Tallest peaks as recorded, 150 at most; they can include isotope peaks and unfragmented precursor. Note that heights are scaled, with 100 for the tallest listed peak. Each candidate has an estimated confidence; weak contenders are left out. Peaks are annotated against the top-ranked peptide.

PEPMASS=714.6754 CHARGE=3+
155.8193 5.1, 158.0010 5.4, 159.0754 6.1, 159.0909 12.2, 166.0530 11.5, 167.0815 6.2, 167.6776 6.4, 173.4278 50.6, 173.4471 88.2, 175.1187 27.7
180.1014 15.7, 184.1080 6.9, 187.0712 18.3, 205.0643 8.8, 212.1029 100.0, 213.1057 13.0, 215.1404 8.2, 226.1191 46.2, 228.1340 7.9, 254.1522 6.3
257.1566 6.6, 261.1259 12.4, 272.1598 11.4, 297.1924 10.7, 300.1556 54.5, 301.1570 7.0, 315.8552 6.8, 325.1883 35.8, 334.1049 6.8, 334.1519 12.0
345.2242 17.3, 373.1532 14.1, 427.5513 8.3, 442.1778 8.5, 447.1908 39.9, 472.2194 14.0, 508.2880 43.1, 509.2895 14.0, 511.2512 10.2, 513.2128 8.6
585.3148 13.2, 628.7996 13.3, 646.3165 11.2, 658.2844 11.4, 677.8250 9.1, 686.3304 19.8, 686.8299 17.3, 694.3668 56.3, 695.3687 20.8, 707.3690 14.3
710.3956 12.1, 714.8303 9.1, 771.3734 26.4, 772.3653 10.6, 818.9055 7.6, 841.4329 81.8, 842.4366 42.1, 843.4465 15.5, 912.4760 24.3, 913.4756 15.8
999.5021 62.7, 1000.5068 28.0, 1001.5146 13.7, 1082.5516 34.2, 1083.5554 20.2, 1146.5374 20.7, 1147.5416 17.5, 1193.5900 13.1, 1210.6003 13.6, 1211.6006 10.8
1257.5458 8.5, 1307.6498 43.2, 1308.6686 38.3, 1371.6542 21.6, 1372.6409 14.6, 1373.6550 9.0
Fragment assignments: 175.12 [y1]; 345.22 [y3]; 508.29 [y4]; 694.37 [y5]; 841.43 [y6]; 912.48 [y7]; 999.50 [y8]; 1146.54 [y9]; 1371.65 [y11]; 686.33 [y11^2+]; 187.07 [b2]; 300.16 [b3]; 447.19 [b4]; 658.28 [b6]; 771.37 [b7]; 257.16 [y2-17]; 1210.60 [y10-64]; 628.80 [y10-18^2+]; 1307.65 [y11-64]; 677.83 [y11-17^2+]; 707.37 [b7-64]; 159.08 [a2]; 272.16 [a3]; 184.11 [int PN-28]; 212.10 [int PN]; 226.12 [int PQ]; 228.13 [int NI]; 261.13 [int IM(+15.99)]; 325.19 [int PNI]; 334.15 [int FW]; 373.15 [int PQM(+15.99)]; 472.22 [int IM(+15.99)PN]; 159.09 [imm W]; 213.11 [int PN isotope]; 301.16 [b3 isotope]; 509.29 [y4 isotope]; 686.83 [y11^2+ isotope]; 695.37 [y5 isotope]; 842.44 [y6 isotope]; 843.45 [y6 2nd isotope]; 913.48 [y7 isotope]; 1000.51 [y8 isotope]; 1001.51 [y8 2nd isotope]; 1147.54 [y9 isotope]; 1211.60 [y10-64 isotope]
Top candidate: GEIM(+15.99)PNIPQM(+15.99)SAFWYAVR
Probability: 0.99
Modifications: oxidation on M4 and oxidation on M10; Chemical formula: C97H144N24O27S2; Matched intensity: 70%; Bond coverage: 13 of 17; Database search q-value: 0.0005; Precursor neutral mass: 2141.004 Da

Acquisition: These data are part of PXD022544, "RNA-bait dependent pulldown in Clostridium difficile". Sample origin: Clostridioides difficile 630. Sample conditions: strain: 630; material: cell lysate; extract: RNA-bait pull-down eluate (streptavidin beads). The digestion used trypsin. Spectra were acquired by HCD fragmentation; the instrument was Orbitrap Fusion.